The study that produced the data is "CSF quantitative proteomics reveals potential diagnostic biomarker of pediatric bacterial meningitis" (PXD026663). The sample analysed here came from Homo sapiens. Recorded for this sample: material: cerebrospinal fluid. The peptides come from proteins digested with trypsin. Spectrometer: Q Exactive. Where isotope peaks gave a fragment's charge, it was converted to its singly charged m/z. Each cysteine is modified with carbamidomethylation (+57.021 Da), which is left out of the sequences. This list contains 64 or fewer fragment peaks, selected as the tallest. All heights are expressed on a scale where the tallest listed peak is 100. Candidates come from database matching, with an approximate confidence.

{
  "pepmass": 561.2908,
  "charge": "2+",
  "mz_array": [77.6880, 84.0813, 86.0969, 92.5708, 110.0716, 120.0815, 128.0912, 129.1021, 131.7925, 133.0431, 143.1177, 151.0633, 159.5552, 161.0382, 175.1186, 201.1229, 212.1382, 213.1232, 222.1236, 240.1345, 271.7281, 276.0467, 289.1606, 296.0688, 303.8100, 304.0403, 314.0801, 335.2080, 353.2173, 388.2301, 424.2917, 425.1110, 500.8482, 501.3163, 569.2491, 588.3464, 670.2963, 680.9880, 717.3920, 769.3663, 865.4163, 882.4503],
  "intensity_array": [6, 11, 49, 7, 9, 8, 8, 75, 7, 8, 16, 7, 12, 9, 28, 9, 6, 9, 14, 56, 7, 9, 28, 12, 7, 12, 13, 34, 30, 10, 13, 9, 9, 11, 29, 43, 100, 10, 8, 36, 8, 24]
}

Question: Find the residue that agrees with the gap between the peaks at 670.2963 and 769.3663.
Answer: The residue mass of valine (V) is 99.0684, which matches the gap of 99.0700.

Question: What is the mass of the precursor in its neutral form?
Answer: Computed: 1120.567 Da. Method: (m/z − 1.00728) × 2.

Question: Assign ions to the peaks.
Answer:
84.08	immonium K-NH3
86.10	immonium L/I
120.08	immonium F
133.04	immonium C(cam)
175.12	y(1)
201.12	VT internal
212.14	a(2)
222.12	b(2)-H2O
240.13	b(2)
335.21	b(3)-H2O
353.22	b(3)
569.25	y(4)
670.30	y(5)
769.37	y(6)
865.42	y(7)-NH3
882.45	y(7)

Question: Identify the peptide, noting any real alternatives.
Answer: [Gln->pyro-Glu]-QKLVTSFCR
Certainty: 99%

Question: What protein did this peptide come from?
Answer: WAP, Kazal, immunoglobulin, Kunitz and NTR domain-containing protein 2 (WFIKKN2, Q8TEU8), residues 452 to 460.

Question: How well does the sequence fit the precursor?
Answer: The calculated m/z comes out at 561.2922, for an error of -2.6 ppm.